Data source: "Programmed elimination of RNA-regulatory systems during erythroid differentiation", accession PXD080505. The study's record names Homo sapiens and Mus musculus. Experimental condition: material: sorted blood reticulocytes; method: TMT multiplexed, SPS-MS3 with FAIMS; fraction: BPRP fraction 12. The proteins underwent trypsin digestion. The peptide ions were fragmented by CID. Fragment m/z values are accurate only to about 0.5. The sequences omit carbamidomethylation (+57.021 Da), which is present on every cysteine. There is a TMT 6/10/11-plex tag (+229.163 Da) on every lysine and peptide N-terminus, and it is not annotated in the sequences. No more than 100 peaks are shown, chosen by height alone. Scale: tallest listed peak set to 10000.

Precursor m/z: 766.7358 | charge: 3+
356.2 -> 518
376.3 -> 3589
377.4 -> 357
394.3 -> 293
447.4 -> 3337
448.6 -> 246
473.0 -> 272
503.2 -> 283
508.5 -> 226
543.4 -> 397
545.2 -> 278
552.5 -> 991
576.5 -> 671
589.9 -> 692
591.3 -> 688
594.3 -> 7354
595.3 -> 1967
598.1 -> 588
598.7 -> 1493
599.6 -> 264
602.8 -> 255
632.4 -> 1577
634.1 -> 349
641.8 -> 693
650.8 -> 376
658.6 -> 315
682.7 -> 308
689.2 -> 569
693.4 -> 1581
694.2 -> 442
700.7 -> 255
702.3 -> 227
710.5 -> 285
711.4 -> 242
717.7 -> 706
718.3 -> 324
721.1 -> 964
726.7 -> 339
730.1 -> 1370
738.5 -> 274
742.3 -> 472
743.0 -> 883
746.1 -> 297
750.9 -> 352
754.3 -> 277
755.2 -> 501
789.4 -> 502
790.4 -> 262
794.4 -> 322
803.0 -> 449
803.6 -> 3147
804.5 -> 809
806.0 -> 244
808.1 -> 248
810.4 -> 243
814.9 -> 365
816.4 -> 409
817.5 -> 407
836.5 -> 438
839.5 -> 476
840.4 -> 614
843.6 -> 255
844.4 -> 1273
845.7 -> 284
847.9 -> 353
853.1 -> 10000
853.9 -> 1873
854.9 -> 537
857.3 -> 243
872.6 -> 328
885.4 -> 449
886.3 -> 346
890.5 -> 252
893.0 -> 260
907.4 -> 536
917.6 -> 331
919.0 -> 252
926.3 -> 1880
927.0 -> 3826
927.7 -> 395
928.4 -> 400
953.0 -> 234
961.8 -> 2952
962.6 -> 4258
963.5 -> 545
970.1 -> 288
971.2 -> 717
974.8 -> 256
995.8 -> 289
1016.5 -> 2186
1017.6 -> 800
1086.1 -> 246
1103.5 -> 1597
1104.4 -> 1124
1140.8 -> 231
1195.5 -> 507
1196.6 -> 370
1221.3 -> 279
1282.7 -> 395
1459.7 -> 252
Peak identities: 376.3 = y1 +K, 447.4 = y2 +A, 594.3 = y3 +F, 693.4 = y4 +V, 598.7 = y8++, 1282.7 = y9 +S, 503.2 = b3 +SEG, 632.4 = b4 +E, 816.4 = b6 +PS, 1016.5 = b8 +SL, 1103.5 = b9 +S, 552.5 = b9++, 730.1 = b12++ +PEE, 803.6 = b13++ +F, 853.1 = b14++ +V, 961.8 = b16++ +FA, 721.1 = b12-H2O++, 844.4 = b14-H2O++ or b14-NH3++, 377.4 = y1 isotope, 448.6 = y2 isotope, 595.3 = y3 isotope, 1017.6 = b8 isotope, 1104.4 = b9 isotope
Potential peptides:
1. SEGEPSSLSPEEFVFAK | 99%
Precursor mass error: +1.0 ppm | Explained intensity: 55% | Cleavages seen: 10 of 16 | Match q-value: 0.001 | Protein match: DNA replication complex GINS protein SLD5 (Gins4, Q99LZ3) | Protein's organism: Mus musculus